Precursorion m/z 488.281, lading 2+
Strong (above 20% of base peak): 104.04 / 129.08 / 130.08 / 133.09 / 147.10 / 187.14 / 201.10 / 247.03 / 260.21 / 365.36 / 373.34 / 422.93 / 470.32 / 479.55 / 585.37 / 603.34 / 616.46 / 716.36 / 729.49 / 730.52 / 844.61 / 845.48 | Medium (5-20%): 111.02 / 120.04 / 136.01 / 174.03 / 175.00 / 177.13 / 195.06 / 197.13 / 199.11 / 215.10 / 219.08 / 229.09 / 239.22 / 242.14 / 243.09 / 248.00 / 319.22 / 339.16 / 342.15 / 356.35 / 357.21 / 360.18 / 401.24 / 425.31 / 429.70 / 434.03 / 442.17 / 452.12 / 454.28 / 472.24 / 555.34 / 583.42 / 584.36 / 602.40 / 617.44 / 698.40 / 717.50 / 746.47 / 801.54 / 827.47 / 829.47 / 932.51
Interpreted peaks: 147.10 -> y1 +K | 260.21 -> y2 +L | 373.34 -> y3 +L | 616.46 -> y5 +KD | 729.49 -> y6 +L | 365.36 -> y6²⁺ | 844.61 -> y7 +D | 422.93 -> y7²⁺ | 247.03 -> b2 +MD | 360.18 -> b3 +L | 603.34 -> b5 +KD | 716.36 -> b6 +L | 829.47 -> b7 +L | 129.08 -> y1-H2O | 242.14 -> y2-H2O | 827.47 -> y7-NH3 | 229.09 -> b2-H2O | 342.15 -> b3-H2O | 585.37 -> b5-H2O | 698.40 -> b6-H2O | 219.08 -> a2 | 356.35 -> y3-NH3 or y6-H2O²⁺ | 470.32 -> b4-H2O or y4-H2O | 479.55 -> precursor-H2O²⁺ | 617.44 -> y5 isotope | 717.50 -> b6 isotope | 730.52 -> y6 isotope | 845.48 -> y7 isotope
ID: MDLKDLLK (99%)
Chemical formula: C43H78N10O13S | Calculated mass: 974.5471 Da | Bonds covered: 6 of 7 | Neutral mass: 974.547 Da | Stretches of unproven order: K4-D5

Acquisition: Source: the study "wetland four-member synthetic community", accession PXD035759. Conditions of this sample: organism: Ruminiclostridium cellulolyticum + Desulfovibrio vulgaris + Methanospirillum hungatei + Methanosaeta concilii; strain: H10 + Hildenborough + JF-1 + GP6; material: cells (quad-culture cell pellet); medium: modified VM medium with 10 g/L cellulose. For digestion, trypsin was used. Measured on LTQ Orbitrap Elite (HCD). Fragments were measured at unit resolution, so match them within 0.5 m/z.